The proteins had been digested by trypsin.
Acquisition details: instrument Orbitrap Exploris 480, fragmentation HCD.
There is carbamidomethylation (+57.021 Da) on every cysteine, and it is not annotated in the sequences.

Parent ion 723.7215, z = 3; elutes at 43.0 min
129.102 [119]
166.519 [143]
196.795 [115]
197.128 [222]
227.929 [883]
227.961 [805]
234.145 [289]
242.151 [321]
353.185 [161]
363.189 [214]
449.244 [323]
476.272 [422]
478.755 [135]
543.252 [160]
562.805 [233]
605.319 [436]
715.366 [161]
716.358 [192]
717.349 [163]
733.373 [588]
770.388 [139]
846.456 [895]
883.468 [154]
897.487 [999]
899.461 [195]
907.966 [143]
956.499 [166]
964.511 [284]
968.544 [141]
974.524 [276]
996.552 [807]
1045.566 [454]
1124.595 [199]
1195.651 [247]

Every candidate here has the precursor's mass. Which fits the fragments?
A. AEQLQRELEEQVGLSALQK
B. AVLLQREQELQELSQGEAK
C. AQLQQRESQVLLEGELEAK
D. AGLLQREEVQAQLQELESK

Selected: D, AGLLQREEVQAQLQELESK. How many b and y ions match? 0 for A, 1 for B, 0 for C and 17 for D.

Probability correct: 99%
Peak assignments:
129.10: y1-H2O
234.15: y2
242.15: b3
363.19: y3
449.24: b8++
476.27: y4
478.76: y8-H2O++
543.25: internal QREE
562.81: b10++
605.32: y5
715.37: y6-H2O
716.36: y6-NH3
733.37: y6
846.46: y7
897.49: b8
899.46: y15-NH3++
907.97: y15++
956.50: y8-H2O
964.51: y16++
974.52: y8
996.55: b9
1045.57: y9
1124.60: b10
1195.65: b11